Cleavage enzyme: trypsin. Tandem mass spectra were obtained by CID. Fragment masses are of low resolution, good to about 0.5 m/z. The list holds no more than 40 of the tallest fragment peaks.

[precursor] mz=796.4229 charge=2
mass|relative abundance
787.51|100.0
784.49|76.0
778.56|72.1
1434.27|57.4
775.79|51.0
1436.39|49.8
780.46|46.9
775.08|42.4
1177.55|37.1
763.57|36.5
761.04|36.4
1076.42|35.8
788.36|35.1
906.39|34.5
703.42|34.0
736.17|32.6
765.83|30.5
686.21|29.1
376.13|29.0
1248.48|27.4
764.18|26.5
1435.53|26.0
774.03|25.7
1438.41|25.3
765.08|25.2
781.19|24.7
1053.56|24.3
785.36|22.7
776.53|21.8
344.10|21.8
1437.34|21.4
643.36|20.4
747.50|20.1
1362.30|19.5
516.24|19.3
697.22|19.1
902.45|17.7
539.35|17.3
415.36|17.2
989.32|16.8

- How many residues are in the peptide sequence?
  10 residues.

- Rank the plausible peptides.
  1. [TMT6plex]-NATSSSEFYK[TMT6plex] (99%)

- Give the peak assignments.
  344.10 (b1) | 376.13 (y1) | 415.36 (b2) | 516.24 (b3) | 539.35 (y2) | 686.21 (y3) | 787.51 (parent-H2O++) | 902.45 (y5) | 906.39 (b7) | 989.32 (y6) | 1053.56 (b8) | 1076.42 (y7) | 1177.55 (y8) | 1248.48 (y9)

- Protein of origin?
  Angiomotin (Amot, Q8VHG2, Mus musculus), residues 211 to 220.

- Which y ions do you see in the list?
  y1, y2, y3, y5, y6, y7, y8 and y9.

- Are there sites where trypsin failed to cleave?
  It has none.

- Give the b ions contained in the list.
  b1, b2, b3, b7 and b8.